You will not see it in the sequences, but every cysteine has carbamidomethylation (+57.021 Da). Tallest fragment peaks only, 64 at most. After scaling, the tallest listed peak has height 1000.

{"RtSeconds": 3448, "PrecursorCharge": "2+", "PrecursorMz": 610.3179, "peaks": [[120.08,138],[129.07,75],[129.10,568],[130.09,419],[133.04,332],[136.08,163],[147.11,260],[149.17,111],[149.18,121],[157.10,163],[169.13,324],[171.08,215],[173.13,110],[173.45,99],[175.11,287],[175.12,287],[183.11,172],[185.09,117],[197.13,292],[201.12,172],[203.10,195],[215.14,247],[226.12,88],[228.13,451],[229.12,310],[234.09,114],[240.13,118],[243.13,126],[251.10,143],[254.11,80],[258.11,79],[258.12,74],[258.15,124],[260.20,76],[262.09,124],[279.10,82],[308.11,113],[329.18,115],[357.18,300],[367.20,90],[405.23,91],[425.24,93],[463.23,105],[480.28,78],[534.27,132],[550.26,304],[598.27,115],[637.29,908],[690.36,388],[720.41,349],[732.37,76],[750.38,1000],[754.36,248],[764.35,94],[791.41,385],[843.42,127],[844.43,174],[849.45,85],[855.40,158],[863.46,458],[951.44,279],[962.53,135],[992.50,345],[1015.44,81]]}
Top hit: GAVEILSSSNSR - near certain
Mods: none
Molecular formula: C49H86N16O20
Theoretical neutral mass: 1218.6204 Da
Precursor mass error: +0.7 ppm
Protein's organism: Fusobacterium nucleatum
Measured neutral mass: 1218.621 Da
Fragment matches: 175.12 y1; 463.23 y4; 550.26 y5; 637.29 y6; 750.38 y7; 863.46 y8; 992.50 y9; 129.07 b2; 228.13 b3; 357.18 b4; 732.37 y7-H2O; 329.18 a4
Another precursor seems to contribute: TTCTGVEM[Oxidation]FR, 2+, precursor 609.27. Ions: 203.10 b2; 598.27 y4; 754.36 y6; 855.40 y7; 1015.44 y8

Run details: Sampled organism(s): Fusobacterium nucleatum subsp. nucleatum ATCC 23726. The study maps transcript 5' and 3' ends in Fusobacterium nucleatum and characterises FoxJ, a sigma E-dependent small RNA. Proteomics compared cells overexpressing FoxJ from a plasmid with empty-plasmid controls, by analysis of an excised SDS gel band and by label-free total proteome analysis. Sample conditions: strain: ATCC 23726; material: cells; genome: NZ_CP028109.1. Digestion was done with trypsin. Spectra from Orbitrap Fusion, fragmentation method HCD.